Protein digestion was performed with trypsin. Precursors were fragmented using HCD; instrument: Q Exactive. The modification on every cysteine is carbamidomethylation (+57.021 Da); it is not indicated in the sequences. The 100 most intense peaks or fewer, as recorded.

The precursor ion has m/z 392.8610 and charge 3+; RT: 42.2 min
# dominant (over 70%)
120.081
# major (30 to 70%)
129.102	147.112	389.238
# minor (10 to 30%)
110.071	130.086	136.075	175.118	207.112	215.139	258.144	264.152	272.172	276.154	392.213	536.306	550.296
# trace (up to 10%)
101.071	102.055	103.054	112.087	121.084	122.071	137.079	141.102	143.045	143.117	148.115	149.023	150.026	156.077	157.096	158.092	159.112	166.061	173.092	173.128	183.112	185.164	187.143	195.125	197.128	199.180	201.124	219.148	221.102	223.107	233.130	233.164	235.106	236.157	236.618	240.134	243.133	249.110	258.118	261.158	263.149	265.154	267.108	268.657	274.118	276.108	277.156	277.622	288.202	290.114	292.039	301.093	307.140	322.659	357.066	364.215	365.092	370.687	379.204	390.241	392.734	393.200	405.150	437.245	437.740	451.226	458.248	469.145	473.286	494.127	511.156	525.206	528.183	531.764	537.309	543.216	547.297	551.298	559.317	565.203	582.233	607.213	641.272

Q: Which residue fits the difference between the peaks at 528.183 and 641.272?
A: The separation is 113.089, consistent with leucine or isoleucine (L/I) at residue mass 113.084.

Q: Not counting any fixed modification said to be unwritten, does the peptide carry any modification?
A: Yes, list oxidation on M2.

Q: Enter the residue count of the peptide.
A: Residue count: 9.

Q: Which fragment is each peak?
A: 147.112: y1; 276.154: y2; 389.238: y3; 195.125: y3²⁺; 536.306: y4; 268.657: y4²⁺; 458.248: y7²⁺; 531.764: y8²⁺; 528.183: b4; 641.272: b5; 129.102: y1-H2O; 130.086: y1-NH3; 258.144: y2-H2O; 511.156: b4-NH3; 215.139: internal EL-CO; 233.164: internal LF-CO; 243.133: internal EL; 261.158: internal LF; 267.108: internal HE; 102.055: imm(E); 110.071: imm(H); 120.081: imm(F); 121.084: imm(F) isotope; 148.115: y1 isotope; 277.156: y2 isotope; 390.241: y3 isotope; 537.309: y4 isotope

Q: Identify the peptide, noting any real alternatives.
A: NM[Oxidation]HELFLEK 0.99

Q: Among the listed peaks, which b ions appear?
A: b4 and b5.

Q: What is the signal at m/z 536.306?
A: The peak at m/z 536.306 is the ion y4, which here means the last 4 residues (FLEK), charge 1+.